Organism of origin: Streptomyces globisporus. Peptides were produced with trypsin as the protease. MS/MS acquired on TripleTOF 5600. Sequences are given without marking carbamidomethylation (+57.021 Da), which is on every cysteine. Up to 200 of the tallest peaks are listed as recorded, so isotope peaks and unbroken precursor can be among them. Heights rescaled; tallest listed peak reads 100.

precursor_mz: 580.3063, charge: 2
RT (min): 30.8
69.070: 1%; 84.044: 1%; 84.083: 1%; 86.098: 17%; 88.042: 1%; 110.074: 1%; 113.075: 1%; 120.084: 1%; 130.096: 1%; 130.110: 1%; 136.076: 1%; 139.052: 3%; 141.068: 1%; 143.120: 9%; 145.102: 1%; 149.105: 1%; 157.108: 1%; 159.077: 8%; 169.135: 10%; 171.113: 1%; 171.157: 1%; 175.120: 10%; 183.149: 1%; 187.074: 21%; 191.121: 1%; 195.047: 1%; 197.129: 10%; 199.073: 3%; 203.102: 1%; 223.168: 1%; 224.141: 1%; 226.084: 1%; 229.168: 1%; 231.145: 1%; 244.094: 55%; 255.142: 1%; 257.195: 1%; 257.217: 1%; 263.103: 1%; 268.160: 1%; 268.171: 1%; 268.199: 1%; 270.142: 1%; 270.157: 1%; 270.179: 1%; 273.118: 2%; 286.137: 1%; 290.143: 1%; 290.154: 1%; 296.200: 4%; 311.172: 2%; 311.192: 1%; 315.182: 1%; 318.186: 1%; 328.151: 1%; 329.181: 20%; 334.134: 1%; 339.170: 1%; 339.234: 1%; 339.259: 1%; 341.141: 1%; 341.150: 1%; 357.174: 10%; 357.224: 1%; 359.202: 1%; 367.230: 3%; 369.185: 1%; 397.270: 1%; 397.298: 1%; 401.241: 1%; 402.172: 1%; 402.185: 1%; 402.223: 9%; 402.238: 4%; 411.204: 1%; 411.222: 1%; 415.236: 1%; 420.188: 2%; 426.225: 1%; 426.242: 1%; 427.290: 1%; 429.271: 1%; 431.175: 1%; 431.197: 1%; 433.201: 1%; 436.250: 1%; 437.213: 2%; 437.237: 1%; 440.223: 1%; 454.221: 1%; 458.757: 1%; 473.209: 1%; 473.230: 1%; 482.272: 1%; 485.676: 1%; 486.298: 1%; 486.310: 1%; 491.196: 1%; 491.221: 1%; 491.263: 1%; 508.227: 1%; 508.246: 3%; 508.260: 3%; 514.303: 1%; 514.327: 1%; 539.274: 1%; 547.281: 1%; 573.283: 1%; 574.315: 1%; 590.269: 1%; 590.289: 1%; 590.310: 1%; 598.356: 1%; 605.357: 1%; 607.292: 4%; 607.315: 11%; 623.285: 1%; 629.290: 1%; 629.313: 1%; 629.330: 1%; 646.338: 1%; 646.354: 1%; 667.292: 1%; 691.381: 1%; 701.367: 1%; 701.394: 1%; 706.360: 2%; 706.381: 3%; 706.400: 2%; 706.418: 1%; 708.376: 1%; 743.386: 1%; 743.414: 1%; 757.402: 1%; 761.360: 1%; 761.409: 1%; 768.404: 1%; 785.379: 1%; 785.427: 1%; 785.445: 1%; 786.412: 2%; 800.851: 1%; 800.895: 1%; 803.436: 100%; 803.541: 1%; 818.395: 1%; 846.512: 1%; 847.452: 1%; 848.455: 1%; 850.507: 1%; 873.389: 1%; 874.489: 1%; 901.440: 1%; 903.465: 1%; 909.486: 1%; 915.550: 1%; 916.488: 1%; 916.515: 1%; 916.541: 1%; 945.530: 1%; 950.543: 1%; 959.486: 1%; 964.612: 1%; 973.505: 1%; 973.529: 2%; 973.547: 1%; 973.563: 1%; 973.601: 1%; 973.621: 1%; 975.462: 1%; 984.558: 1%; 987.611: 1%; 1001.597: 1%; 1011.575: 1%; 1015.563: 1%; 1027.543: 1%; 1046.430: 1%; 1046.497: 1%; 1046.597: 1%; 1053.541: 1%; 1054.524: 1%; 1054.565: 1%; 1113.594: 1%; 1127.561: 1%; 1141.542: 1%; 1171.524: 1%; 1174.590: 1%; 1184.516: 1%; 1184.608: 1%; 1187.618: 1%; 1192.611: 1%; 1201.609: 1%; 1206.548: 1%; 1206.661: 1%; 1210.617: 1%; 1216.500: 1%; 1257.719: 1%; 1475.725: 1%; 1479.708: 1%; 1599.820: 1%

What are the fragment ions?
803.436 = y7; 244.094 = b3; 187.074 = b2; 329.181 = a4; 86.098 = imm. L/I; 607.315 = y5; 197.129 = int PV; 175.120 = y1; 169.135 = int PV-CO; 357.174 = b4; 402.223 = y7++; 159.077 = a2; 706.381 = y6; 508.246 = y4; 367.230 = int GIPV; 786.412 = y7-NH3; 437.213 = y3; 420.188 = y3-NH3; 273.118 = y2-NH3; 973.563 = y9; 785.427 = y7-H2O; 226.084 = b3-H2O; 171.113 = int GI; 491.221 = y4-NH3; 514.303 = int PVVAF; 916.515 = y8; 590.289 = y5-NH3; 263.103 = int FD; 629.330 = int PVVAFD; 290.143 = y2; 454.221 = b5; 1027.543 = y10-NH3; 270.179 = int VVA; 157.108 = y1-H2O; 339.170 = b4-H2O; 458.757 = y8++

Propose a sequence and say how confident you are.
  DAGIPVVAFDR - confident, 99%

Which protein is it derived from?
Sugar ABC transporter substrate-binding protein (D3105_31205, A0A423UQY0), residues 127 to 137 (other genes whose proteins hold it: 1).